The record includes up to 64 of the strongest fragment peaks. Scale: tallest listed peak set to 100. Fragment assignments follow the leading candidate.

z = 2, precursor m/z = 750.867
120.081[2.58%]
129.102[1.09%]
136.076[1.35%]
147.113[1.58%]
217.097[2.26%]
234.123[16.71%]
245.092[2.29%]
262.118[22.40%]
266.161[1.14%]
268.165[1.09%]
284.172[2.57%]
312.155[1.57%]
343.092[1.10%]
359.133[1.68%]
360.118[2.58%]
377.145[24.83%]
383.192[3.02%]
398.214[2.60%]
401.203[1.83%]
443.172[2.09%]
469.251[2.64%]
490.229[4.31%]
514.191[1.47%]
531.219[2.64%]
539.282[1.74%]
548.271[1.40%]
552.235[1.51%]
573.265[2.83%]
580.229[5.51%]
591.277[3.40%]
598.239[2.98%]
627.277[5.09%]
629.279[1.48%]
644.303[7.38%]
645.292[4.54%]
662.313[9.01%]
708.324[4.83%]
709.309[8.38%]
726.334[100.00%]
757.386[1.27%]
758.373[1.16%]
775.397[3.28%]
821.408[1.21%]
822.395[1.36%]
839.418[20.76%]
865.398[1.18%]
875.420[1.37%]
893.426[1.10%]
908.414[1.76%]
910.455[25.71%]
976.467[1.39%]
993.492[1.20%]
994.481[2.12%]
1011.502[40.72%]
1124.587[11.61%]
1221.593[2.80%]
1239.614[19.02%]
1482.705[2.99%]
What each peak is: 726.334 y6, 1011.502 y9, 910.455 y8, 377.145 b3, 262.118 b2, 839.418 y7, 1239.614 y11, 234.123 a2, 1124.587 y10, 662.313 b6, 709.309 y6-NH3, 644.303 b6-H2O, 580.229 int. PC[+57.0215]ANH, 645.292 b6-NH3, 490.229 b4, 591.277 b5, 775.397 b7, 573.265 b5-H2O, 1221.593 y11-H2O, 469.251 y4, 398.214 y3, 120.081 immonium F, 360.118 b3-NH3, 284.172 y2, 245.092 b2-NH3, 994.481 y9-NH3, 443.172 int. PC[+57.0215]AN, 401.203 int. DLTA, 359.133 b3-H2O, 147.113 y1, 629.279 y5, 822.395 y7-NH3, 757.386 b7-H2O, 993.492 y9-H2O, 758.373 b7-NH3, 266.161 y2-H2O, 893.426 y8-NH3, 129.102 y1-H2O
Interpretation: NFDLTAIPC[+57.0215]ANHK
Probability correct: 99%
Modified residues: carbamidomethylation on C9
Monoisotopic mass: 1499.7191 Da
Cleavages seen: 11 of 12
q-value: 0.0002
From protein: Acetyl-CoA carboxylase 1 (ACACA, Q13085)
Species: Homo sapiens
Observed mass: 1499.719 Da
Residues the ladder does not order: N1-F2

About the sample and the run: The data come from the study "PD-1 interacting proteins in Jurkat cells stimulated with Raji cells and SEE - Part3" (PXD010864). Sample from Homo sapiens. Recorded for this sample: strain: Jurkat T cells with Raji B cells; material: cell lysate; extract: Strep-Tactin affinity purification of PD-1 complexes. Digestion was done with trypsin. Note that the instrument was Orbitrap Fusion Lumos. Processing: isotope clusters collapsed and converted to charge 1; other peaks left as measured.